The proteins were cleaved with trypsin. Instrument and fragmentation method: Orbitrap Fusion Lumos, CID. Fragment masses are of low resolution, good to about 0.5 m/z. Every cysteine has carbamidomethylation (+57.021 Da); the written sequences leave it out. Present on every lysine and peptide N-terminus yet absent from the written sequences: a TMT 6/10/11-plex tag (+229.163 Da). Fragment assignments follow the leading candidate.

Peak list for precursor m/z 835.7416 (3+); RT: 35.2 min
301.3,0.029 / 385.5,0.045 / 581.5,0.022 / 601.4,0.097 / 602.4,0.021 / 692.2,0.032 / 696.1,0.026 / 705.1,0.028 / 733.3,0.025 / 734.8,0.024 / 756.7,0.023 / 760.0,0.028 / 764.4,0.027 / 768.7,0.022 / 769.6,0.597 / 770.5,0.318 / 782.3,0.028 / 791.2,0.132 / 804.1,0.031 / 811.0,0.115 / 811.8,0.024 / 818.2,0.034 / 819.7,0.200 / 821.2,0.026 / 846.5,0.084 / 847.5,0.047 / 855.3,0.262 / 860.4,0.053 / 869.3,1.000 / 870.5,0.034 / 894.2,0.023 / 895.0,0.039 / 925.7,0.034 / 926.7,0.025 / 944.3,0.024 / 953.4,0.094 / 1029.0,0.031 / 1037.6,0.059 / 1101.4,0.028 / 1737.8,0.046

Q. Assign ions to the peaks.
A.
ion	m/z
y3+ +PQK	601.4
y3++	301.3
y5+ +PA	769.6
y5++	385.5
y7+ +GV	925.7
y14+	1737.8
b8++	581.5
b10++ +SC	705.1
b11++ +G	733.3
b12++ +D	791.2
b13++ +G	819.7
b16++ +VPA	953.4
b10-H2O++	696.1
y3+ iso1	602.4
y5+ iso1	770.5
y7+ iso1	926.7

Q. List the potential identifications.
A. QGSEHTYESCGDGVPAPQK
Chance of being right: 99%

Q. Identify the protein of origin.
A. Ubiquitin carboxyl-terminal hydrolase 36 (USP36, Q9P275), residues 84 to 102.

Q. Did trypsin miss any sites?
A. The peptide contains none.

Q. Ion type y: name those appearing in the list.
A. y3, y5, y7 and y14.

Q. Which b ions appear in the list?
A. b8, b10, b11, b12, b13 and b16.